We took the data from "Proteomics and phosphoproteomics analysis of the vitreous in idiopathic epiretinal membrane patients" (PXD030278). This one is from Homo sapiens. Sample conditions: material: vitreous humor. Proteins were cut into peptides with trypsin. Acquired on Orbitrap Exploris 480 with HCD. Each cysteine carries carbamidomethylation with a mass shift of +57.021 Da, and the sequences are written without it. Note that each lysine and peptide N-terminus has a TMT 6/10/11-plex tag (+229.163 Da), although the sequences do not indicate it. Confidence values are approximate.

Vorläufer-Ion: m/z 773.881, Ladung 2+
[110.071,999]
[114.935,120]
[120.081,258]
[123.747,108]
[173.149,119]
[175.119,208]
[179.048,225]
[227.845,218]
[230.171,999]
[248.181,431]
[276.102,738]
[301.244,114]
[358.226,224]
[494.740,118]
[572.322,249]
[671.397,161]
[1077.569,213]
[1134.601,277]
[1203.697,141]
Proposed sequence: QVDVTSFAGHPC (0.99)
Modified residues: only the fixed ones
Chemical formula: C64[13C]4H104N17[15N]O21S
Share of listed intensity explained: 73%
Bonds covered: 7 of 11
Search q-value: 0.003
Precursor neutral mass: 1545.747 Da
Cleavage: one end was not made by the enzyme
Order taken from the database: V2-D3, T5-A8
Peak annotations: 110.071 [Imm-H]; 120.081 [Imm-F]; 179.048 [y1]; 230.171 [tag ion]; 276.102 [y2]; 358.226 [b1]; 572.322 [b3]; 671.397 [b4]; 1077.569 [b8]; 1134.601 [b9]